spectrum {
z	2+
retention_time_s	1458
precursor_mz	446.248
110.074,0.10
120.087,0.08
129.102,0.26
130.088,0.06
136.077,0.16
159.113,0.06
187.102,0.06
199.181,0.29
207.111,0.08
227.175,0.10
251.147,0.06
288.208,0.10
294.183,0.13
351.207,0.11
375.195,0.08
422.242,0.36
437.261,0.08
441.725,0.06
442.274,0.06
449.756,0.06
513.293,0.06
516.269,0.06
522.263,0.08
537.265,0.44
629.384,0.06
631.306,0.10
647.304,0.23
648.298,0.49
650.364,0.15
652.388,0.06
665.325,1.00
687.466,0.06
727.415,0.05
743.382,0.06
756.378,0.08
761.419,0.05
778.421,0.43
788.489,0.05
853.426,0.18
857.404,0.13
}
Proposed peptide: LLQDAGFK (0.99)
Modifications: none
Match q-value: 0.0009
Residues whose order the peaks leave open: F7-K8
Peak annotations:
- 129.102: y1-H2O
- 130.088: y1-NH3
- 199.181: a2
- 227.175: b2
- 294.183: y2
- 351.207: y3
- 422.242: y4
- 537.265: y5
- 647.304: y6-H2O
- 648.298: y6-NH3
- 665.325: y6
- 778.421: y7

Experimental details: The biological source of the sample is Cyprinus carpio. Conditions of this sample: material: skin mucus; treatment: Ichthyophthirius multifiliis exposure by cohabitation; time: 1 day post-exposure; group: exposed 1 day. The protease here was trypsin. Measured on TripleTOF 5600.